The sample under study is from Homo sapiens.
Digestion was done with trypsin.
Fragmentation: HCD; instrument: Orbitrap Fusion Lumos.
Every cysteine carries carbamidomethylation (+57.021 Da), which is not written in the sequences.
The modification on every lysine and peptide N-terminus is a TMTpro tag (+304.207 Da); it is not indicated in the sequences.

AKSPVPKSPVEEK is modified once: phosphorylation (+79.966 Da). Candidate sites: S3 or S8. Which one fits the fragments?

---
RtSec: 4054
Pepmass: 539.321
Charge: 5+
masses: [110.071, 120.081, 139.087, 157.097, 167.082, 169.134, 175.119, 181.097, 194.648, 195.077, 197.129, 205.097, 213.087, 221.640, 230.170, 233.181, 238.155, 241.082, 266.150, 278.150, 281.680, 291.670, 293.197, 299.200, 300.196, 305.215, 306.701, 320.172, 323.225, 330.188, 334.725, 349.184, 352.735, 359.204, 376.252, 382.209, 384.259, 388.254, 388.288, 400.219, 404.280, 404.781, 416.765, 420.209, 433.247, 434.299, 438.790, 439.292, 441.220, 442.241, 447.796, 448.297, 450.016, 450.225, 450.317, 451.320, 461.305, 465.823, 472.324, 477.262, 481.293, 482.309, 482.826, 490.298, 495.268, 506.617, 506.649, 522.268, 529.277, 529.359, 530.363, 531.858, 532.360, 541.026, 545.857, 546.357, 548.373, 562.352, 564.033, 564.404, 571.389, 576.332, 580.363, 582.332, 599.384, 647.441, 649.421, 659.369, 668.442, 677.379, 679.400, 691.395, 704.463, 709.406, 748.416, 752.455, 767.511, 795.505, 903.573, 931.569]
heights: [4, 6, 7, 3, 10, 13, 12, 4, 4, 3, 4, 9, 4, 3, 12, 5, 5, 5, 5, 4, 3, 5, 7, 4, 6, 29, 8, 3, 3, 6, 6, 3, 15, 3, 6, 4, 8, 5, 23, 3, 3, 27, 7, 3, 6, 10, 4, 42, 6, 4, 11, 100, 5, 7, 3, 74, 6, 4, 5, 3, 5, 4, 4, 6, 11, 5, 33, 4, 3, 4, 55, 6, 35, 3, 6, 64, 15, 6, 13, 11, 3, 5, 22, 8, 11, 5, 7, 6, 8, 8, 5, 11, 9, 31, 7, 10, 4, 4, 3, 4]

Answer: S8 (AKSPVPKS[Phospho]PVEEK). The fragment evidence, b(3)(2+) at 448.297, b(7)(3+) at 541.026 and b(5)(2+) at 546.357, agrees with S8 but not with S3.

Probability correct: 98%
Fragment matches: 451.320 = y(1) +K; 580.363 = y(2) +E; 709.406 = y(3) +E; 376.252 = b(1) +A; 404.781 = b(2)(2+) +K; 448.297 = b(3)(2+) +S; 546.357 = b(5)(2+) +PV; 541.026 = b(7)(3+) +PK; 562.352 = y(2)-H2O; 281.680 = y(2)-H2O(2+); 691.395 = y(3)-H2O; 752.455 = y(8)-H3PO4(2+); 439.292 = b(3)-H2O(2+); 305.215 = tag ion